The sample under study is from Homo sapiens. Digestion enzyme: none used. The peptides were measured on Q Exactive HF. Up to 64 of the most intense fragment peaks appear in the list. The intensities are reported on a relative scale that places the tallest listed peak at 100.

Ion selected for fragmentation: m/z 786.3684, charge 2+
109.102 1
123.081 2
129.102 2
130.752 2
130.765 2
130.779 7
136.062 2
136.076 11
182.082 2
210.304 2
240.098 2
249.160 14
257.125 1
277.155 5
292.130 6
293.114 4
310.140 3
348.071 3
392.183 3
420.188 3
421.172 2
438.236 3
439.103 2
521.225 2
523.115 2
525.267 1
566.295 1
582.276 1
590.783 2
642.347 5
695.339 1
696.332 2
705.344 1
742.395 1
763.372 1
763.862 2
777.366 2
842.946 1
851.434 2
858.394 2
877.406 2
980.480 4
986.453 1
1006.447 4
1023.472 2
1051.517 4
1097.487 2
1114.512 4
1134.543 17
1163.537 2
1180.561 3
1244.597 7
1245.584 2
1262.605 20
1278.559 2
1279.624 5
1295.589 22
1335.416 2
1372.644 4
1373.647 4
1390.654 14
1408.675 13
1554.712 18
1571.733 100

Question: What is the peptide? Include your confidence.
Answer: YLDEAEREKQQY 99%

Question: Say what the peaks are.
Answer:
1571.733 parent
1295.589 y10
1262.605 b10
1134.543 b9
249.160 a2
1390.654 b11
1408.675 y11
136.076 imm. Y
1244.597 b10-H2O
292.130 y2-H2O
277.155 b2
1051.517 y8
1372.644 b11-H2O
1373.647 b11-NH3
980.480 y7
1006.447 b8
293.114 y2-NH3
392.183 b3
310.140 y2
420.188 y3-H2O
1180.561 y9
521.225 b4
1278.559 y10-NH3
1245.584 b10-NH3
877.406 b7
182.082 y1
851.434 y6
590.783 y9²⁺
421.172 y3-NH3
696.332 y11-NH3²⁺
777.366 parent-H2O²⁺
1163.537 y9-NH3
566.295 y4
695.339 y5
582.276 y9-NH3²⁺
257.125 internal QQ